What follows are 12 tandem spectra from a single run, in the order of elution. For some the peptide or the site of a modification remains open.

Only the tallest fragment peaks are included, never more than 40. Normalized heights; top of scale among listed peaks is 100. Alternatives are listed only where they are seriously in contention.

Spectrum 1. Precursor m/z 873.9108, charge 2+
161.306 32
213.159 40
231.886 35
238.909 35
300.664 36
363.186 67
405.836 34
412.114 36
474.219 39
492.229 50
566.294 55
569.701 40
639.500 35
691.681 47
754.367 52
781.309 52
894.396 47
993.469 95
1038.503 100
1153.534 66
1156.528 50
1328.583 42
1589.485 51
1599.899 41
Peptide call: IVEDHN[Deamidated]GQVYVESEK - 0.98
Modifications: deamidation on N6
Calculated monoisotopic mass: 1745.8108 Da
Share of listed intensity explained: 51%
Backbone bonds with an ion: 8 of 14
Taxon: Flavobacterium johnsoniae
Peak annotations: 363.19 y3+, 492.23 y4+, 754.37 y6+, 1038.50 y9+, 1153.53 y10+, 213.16 b2+, 894.40 b8+, 993.47 b9+, 1156.53 b10+, 474.22 y4-H2O+

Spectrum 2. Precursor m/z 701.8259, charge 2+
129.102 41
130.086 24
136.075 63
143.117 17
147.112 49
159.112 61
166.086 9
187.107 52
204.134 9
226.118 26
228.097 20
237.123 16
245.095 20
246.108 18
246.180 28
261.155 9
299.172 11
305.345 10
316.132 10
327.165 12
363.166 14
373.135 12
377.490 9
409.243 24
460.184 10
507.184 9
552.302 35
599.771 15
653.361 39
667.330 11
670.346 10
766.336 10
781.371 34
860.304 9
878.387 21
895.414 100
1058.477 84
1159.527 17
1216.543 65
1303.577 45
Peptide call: VSGTYNNDE[Methyl]YVK - 0.90
Modifications: methylation on E9
Calculated monoisotopic mass: 1401.6412 Da
Share of listed intensity explained: 80%
Backbone bonds with an ion: 11 of 11
Taxon: Flavobacterium johnsoniae
Peak annotations: 147.11 y1+, 246.18 y2+, 409.24 y3+, 552.30 y4+, 667.33 y5+, 781.37 y6+, 895.41 y7+, 1058.48 y8+, 1159.53 y9+, 1216.54 y10+, 1303.58 y11+, 187.11 b2+, 129.10 y1-H2O+, 130.09 y1-NH3+, 878.39 y7-NH3+, 599.77 y10-H2O++, 226.12 b3-H2O+, 327.17 b4-H2O+, 159.11 a2+, 228.10 internal SGT-H2O, 246.11 internal SGT, 373.14 internal NDE[Methyl], 507.18 internal YNND, 136.08 immonium Y

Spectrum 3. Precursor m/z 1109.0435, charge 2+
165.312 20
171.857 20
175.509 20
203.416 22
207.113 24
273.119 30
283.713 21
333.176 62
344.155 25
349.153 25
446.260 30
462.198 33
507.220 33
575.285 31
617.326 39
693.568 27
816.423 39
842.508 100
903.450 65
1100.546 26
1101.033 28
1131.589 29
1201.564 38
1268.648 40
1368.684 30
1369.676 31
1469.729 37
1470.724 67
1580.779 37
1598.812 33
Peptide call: YASNALQTTHNLSAQGNLGEK - 0.90
Modifications: none
Calculated monoisotopic mass: 2216.0822 Da
Share of listed intensity explained: 51%
Backbone bonds with an ion: 9 of 20
Taxon: Flavobacterium johnsoniae
Peak annotations: 333.18 y3+, 446.26 y4+, 617.33 y6+, 816.42 y8+, 903.45 y9+, 1368.68 y13+, 1469.73 y14+, 507.22 b5+, 1201.56 b11+, 1580.78 y15-NH3+, 207.11 a2+, 1100.55 parent-NH3++, 273.12 internal ASN, 344.16 internal ASNA, 1369.68 y13+ isotope

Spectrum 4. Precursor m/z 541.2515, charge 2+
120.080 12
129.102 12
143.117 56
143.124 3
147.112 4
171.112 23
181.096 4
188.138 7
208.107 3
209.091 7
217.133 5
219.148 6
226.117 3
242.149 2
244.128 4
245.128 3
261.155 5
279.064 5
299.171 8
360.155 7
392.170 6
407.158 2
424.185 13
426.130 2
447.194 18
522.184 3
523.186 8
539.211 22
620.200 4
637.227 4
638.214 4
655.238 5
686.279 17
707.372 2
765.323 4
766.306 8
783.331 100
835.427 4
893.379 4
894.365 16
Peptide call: GLQPFDM[Dioxidation]NK - 0.90
Modifications: dioxidation on M7
Calculated monoisotopic mass: 1080.4910 Da
Share of listed intensity explained: 89%
Backbone bonds with an ion: 7 of 8
Taxon: Flavobacterium johnsoniae
Peak annotations: 147.11 y1+, 261.16 y2+, 424.19 y3+, 539.21 y4+, 686.28 y5+, 783.33 y6+, 392.17 y6++, 171.11 b2+, 299.17 b3+, 129.10 y1-H2O+, 244.13 y2-NH3+, 407.16 y3-NH3+, 522.18 y4-NH3+, 765.32 y6-H2O+, 766.31 y6-NH3+, 893.38 y7-H2O+, 894.37 y7-NH3+, 447.19 y7-H2O++, 143.12 a2+, 217.13 internal PF-CO, 226.12 internal QP, 242.15 internal LQ, 245.13 internal PF, 279.06 internal DM[Dioxidation], 360.16 internal PFD, 426.13 internal FDM[Dioxidation], 523.19 internal PFDM[Dioxidation], 637.23 internal PFDM[Dioxidation]N, 120.08 immonium F

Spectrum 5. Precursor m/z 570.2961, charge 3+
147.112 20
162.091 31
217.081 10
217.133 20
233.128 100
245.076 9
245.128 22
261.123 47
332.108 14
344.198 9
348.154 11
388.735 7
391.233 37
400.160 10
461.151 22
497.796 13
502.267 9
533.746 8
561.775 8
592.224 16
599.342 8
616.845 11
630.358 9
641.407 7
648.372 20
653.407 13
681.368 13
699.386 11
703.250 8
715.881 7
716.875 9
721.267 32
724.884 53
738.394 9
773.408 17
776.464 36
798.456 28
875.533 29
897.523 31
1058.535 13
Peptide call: [Delta:H(2)C(2)]-YASEDEIVKKEPFK - 0.70
Peak annotations: 147.11 y1+, 391.23 y3+, 648.37 y5+, 776.46 y6+, 388.74 y6++, 875.53 y7+, 616.85 y10++, 681.37 y11++, 724.88 y12++, 261.12 b2+, 348.15 b3+, 592.22 b5+, 721.27 b6+, 502.27 y4-H2O+, 630.36 y5-H2O+, 715.88 y12-H2O++, 703.25 b6-H2O+, 162.09 a1+, 233.13 a2+, 217.08 internal SE, 217.13 internal PF-CO, 245.08 internal ED, 245.13 internal PF, 332.11 internal SED, 461.15 internal SEDE

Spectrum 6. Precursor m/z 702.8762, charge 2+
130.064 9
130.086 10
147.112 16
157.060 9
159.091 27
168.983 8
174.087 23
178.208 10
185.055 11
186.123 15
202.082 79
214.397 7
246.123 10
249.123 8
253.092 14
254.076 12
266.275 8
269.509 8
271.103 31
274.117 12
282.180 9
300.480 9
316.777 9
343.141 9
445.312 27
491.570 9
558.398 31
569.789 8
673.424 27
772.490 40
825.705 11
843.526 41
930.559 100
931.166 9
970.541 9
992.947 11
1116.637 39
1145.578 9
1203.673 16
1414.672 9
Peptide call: NSSWSAVDLK[Carbamidomethyl]IK - 0.75
Peak annotations: 147.11 y1+, 445.31 y3+, 558.40 y4+, 673.42 y5+, 772.49 y6+, 843.53 y7+, 930.56 y8+, 1116.64 y9+, 1203.67 y10+, 202.08 b2+, 130.09 y1-NH3+, 185.06 b2-NH3+, 271.10 b3-H2O+, 174.09 a2+, 246.12 internal SW-CO, 274.12 internal SW, 159.09 immonium W

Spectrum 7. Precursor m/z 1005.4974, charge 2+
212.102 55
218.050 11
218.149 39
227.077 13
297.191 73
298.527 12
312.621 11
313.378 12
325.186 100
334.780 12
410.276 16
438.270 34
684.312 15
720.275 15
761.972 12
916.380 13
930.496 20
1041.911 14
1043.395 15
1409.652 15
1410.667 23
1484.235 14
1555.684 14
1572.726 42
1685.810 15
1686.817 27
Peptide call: [Delta:H(2)C(2)]-QGLIYYNSDRDEQALAK - 0.40
Peak annotations: 218.15 y2+, 930.50 y8+, 1409.65 y12+, 1572.73 y13+, 1685.81 y14+, 212.10 b2+, 325.19 b3+, 438.27 b4+, 297.19 a3+, 410.28 a4+, 1410.67 y12+ isotope, 1686.82 y14+ isotope

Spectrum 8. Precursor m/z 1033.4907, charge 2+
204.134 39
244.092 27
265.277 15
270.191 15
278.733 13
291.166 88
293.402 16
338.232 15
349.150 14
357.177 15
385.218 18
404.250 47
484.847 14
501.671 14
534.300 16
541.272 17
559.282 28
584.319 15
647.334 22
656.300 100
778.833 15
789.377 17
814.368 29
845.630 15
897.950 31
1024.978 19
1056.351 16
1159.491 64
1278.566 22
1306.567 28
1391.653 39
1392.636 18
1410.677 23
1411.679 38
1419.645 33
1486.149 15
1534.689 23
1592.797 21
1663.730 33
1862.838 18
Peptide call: no reliable match

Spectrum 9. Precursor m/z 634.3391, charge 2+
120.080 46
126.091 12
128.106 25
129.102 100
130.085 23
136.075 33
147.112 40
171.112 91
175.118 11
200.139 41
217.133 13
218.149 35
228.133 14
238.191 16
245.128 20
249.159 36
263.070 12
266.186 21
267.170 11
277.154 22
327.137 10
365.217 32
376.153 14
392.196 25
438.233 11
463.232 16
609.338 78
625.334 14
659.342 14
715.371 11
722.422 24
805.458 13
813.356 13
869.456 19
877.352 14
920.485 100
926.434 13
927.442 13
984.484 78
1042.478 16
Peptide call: [Acetyl]-LKDM[Oxidation]LPFFAK - 0.90
Modifications: acetylation on the N-terminus and oxidation on M4
Calculated monoisotopic mass: 1266.6682 Da
Share of listed intensity explained: 67%
Backbone bonds with an ion: 7 of 9
Taxon: Flavobacterium johnsoniae
Peak annotations: 147.11 y1+, 218.15 y2+, 365.22 y3+, 609.34 y5+, 722.42 y6+, 869.46 y7+, 984.48 y8+, 659.34 b5+, 129.10 y1-H2O+, 130.09 y1-NH3+, 200.14 y2-H2O+, 805.46 y7-CH4SO+, 920.49 y8-CH4SO+, 266.19 b2-H2O+, 267.17 b2-NH3+, 128.11 a1+, 625.33 parent-H2O++, 376.15 internal DM[Oxidation]L, 392.20 internal PFF, 463.23 internal PFFA, 120.08 immonium F

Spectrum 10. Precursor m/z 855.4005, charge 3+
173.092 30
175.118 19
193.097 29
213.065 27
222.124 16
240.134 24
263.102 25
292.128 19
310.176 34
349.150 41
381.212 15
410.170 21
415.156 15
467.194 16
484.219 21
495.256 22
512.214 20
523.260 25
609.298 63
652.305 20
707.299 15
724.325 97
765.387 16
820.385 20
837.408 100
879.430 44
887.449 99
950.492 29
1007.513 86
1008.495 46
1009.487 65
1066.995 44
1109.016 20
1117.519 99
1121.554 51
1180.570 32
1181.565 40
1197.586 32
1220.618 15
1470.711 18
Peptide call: AEKTDEDFRSYVLENLENFSR as its M+2 isotope - 0.90
Modifications: none
Calculated monoisotopic mass: 2561.2034 Da
Share of listed intensity explained: 44%
Backbone bonds with an ion: 13 of 20
Taxon: Flavobacterium johnsoniae
Peak annotations: 175.12 y1+, 523.26 y4+, 652.31 y5+, 765.39 y6+, 879.43 y7+, 1121.55 y9+, 1220.62 y10+, 1470.71 y12+, 887.45 y14++, 1009.49 y16++, 1067.00 y17++, 1117.52 y18++, 1181.57 y19++, 173.09 a2+, 263.10 internal DF, 349.15 internal NFS

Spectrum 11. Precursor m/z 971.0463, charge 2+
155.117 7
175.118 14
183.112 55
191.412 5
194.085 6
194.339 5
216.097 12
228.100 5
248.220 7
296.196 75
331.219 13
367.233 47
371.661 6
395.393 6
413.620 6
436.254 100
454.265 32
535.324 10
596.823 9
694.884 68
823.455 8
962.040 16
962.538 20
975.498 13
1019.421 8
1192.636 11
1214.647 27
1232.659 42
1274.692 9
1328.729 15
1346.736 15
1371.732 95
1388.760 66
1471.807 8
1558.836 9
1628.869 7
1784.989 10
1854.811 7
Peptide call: [Delta:H(2)C(2)]-VGLASVPVSLNAIYAERR - 0.40
Peak annotations: 175.12 y1+, 331.22 y2+, 1192.64 y10+, 596.82 y10++, 1388.76 y12+, 694.88 y12++, 823.46 y15++, 183.11 b2+, 296.20 b3+, 367.23 b4+, 454.27 b5+, 975.50 y8-NH3+, 1371.73 y12-NH3+, 1628.87 y15-NH3+, 436.25 b5-H2O+, 535.32 b6-H2O+, 155.12 a2+, 962.04 parent-H2O++, 962.54 parent-NH3++

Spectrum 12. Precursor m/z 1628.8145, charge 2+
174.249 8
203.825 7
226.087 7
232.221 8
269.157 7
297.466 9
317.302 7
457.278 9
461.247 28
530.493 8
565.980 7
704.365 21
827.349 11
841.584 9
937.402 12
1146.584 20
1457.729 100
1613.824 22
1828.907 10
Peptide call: GETSIAGNNQPLFVVDGVPVDNSQLGSVGGATR as its M+1 isotope - 0.60
Peak annotations: 461.25 y5+, 704.37 y8+, 1146.58 y12+, 1457.73 y15+, 1613.82 y17+, 827.35 b9-NH3+, 457.28 internal PLFV

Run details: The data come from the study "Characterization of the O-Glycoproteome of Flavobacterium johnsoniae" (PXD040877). organism=Flavobacterium johnsoniae UW101. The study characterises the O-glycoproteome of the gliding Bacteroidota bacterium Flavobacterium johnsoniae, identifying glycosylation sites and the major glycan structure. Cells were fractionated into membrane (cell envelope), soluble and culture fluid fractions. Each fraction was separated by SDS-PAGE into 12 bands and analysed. Sample conditions: strain: UW101; extract: SDS-PAGE gel bands, trypsin digest. The protein sample was treated with trypsin for digestion. Analysis was carried out on Orbitrap Fusion Lumos.